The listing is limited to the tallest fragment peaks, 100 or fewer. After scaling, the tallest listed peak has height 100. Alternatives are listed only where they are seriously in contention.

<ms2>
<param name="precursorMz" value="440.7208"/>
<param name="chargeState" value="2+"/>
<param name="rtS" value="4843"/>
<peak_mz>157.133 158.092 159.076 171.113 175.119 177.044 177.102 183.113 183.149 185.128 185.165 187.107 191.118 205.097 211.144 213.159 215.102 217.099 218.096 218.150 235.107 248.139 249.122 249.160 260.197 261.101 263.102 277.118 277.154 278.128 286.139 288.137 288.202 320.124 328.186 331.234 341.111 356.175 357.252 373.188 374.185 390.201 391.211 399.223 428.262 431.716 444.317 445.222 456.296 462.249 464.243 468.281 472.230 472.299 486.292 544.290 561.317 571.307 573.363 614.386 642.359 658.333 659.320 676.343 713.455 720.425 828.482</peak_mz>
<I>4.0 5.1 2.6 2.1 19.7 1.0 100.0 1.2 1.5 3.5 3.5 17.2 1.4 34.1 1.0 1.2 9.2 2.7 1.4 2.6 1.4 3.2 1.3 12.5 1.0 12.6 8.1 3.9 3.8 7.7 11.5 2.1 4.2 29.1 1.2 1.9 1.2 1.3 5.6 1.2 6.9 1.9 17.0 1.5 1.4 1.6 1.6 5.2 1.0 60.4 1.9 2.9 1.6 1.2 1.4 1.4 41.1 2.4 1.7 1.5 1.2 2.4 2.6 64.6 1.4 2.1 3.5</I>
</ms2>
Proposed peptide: GFDVALCR, very high
Mods: none; Elemental formula: C38H61N11O11S; Calculated monoisotopic mass: 879.4273 Da; Precursor error: -0.3 ppm; Bonds covered: 6 of 7; Protein: Glutamate/glutamine/aspartate/asparagine ABC transporter, periplasmic substrate-binding protein (SPO0519, Q5LW24); Organism: Ruegeria pomeroyi; Precursor neutral mass: 879.427 Da
Peak assignments: 177.102 -> a2, 676.343 -> y6, 462.249 -> y4, 561.317 -> y5, 205.097 -> b2, 320.124 -> b3, 175.119 -> y1, 187.107 -> DV-CO internal, 391.211 -> y3, 261.101 -> y2-NH3, 286.139 -> DVA internal, 215.102 -> DV internal, 263.102 -> FD internal, 278.128 -> y2, 374.185 -> y3-NH3, 445.222 -> y4-NH3, 158.092 -> y1-NH3, 157.133 -> AL-CO internal, 185.128 -> AL internal, 217.099 -> LC internal, 659.320 -> y6-NH3, 658.333 -> y6-H2O, 171.113 -> VA internal, 288.137 -> ALC internal, 431.716 -> parent-H2O++, 399.223 -> DVAL internal, 235.107 -> FD-CO internal, 544.290 -> y5-NH3

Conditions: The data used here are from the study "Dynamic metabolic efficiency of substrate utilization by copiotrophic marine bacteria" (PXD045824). Species listed for the study: Alteromonas macleodii and Ruegeria pomeroyi DSS-3. Sample details: strain: DSS-3; material: cells; medium: acetate. The enzyme used for digestion was trypsin. Mass spectrometer used: Orbitrap Fusion.